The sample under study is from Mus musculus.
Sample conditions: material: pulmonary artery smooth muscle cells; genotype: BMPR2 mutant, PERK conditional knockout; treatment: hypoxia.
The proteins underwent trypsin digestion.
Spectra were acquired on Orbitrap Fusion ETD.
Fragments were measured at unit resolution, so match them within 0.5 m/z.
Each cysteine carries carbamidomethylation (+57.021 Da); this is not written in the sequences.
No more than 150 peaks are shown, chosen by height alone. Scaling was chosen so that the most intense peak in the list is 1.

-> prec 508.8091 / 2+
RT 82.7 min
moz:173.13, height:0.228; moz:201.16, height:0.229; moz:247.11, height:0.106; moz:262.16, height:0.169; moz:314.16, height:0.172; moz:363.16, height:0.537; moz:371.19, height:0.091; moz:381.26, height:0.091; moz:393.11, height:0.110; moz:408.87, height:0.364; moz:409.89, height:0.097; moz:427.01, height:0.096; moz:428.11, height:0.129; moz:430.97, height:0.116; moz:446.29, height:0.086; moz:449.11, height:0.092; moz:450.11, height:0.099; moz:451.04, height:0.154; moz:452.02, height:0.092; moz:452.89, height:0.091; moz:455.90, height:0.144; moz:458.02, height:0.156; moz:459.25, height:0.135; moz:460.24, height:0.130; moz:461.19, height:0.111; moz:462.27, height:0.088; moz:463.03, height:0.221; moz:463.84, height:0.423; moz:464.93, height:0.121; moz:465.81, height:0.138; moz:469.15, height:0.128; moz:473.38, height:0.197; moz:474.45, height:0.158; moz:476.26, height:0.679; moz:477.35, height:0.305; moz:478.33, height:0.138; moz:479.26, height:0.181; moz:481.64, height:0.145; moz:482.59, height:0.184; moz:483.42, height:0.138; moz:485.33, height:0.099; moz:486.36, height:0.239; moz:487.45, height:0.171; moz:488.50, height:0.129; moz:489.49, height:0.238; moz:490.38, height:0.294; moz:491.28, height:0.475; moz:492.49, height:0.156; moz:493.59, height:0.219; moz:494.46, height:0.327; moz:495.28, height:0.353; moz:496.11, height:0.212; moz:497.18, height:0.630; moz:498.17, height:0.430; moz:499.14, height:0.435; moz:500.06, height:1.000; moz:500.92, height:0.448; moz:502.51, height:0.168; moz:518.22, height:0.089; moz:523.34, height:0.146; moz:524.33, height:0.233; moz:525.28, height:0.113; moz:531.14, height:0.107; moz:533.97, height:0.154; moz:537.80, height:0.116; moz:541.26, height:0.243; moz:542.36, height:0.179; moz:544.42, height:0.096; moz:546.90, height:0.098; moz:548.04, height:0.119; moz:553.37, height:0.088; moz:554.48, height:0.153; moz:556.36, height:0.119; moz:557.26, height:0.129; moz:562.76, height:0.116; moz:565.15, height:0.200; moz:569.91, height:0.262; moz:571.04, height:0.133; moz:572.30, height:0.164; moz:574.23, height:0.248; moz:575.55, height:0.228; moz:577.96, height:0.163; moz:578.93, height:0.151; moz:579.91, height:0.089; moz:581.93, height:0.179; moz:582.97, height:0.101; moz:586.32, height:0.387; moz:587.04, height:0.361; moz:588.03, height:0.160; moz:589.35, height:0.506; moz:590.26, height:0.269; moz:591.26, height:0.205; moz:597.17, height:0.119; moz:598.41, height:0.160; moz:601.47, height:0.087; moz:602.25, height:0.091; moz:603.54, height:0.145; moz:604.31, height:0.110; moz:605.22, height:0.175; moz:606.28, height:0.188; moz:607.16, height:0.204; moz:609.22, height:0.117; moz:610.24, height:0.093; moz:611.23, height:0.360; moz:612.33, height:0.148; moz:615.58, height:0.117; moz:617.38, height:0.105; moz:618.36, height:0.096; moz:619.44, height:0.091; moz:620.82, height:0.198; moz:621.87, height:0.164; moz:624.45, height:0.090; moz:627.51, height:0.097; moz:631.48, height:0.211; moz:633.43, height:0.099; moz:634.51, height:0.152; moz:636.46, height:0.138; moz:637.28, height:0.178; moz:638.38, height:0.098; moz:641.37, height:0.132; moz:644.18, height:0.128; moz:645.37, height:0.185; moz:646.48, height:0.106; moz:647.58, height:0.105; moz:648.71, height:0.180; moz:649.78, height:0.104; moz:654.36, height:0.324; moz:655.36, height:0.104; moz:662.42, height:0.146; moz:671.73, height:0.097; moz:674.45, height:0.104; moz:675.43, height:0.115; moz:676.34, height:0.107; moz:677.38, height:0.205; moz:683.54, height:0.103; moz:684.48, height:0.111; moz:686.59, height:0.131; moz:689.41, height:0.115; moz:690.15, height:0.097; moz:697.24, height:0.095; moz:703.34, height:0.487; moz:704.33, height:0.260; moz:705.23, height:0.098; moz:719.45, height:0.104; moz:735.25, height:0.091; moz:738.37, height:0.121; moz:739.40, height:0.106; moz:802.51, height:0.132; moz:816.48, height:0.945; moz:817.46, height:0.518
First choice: SILNLLTSR, probability 99%
Molecular formula: C44H81N13O14
Theoretical neutral mass: 1015.6026 Da
Precursor error: +1.0 ppm
Protein: Annexin A5 (Anxa5, P48036)
Organism: Mus musculus
Measured neutral mass: 1015.604 Da
Termini: one end was not made by the enzyme
Stretches of unproven order: S1-I2, S8-R9
Matched peaks: y2 (262.16); y3 (363.16); y4 (476.26); y5 (589.35); y6 (703.34); y7 (816.48); y7^2+ (408.87); b2 (201.16); b3 (314.16); b5 (541.26); b6 (654.36); b5-H2O (523.34); b5-NH3 (524.33); b7-NH3 (738.37); a2 (173.13); precursor-H2O^2+ (500.06); b6 M+1 (655.36); y6 M+1 (704.33); y7 M+1 (817.46)